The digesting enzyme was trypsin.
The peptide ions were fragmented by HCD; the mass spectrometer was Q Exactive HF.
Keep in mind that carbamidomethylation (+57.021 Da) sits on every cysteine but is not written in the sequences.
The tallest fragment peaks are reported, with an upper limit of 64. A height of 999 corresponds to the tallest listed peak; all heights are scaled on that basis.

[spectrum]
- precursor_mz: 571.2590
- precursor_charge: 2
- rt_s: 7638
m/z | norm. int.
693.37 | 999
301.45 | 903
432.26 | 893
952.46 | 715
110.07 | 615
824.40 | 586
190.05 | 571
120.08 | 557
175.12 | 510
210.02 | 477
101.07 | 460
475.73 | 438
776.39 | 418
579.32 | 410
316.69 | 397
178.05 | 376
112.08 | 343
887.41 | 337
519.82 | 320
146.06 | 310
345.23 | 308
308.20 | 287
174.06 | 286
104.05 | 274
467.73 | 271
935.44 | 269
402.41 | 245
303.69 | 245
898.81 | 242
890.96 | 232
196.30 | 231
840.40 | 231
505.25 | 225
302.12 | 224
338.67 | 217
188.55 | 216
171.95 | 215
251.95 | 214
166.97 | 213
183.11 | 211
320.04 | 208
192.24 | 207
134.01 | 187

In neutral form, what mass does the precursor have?
Evaluating 2 × (m/z − 1.00728) gives 1140.503 Da.

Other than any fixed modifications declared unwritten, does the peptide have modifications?
Yes, this peptide carries acetylation on the N-terminus and oxidation on M1.

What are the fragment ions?
y6 (693.37), y4 (432.26), y8 (952.46), y7 (824.40), b1 (190.05), Imm-F (120.08), y1 (175.12), Imm-Q (101.07), y5 (579.32), y3 (345.23), Imm-M (104.05), y8-18^2+ (467.73), y8-17 (935.44)

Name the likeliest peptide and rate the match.
(ac)-M(ox)QMNFSGLR - 0.95 / (ac)-MQM(ox)NFSGLR - 0.05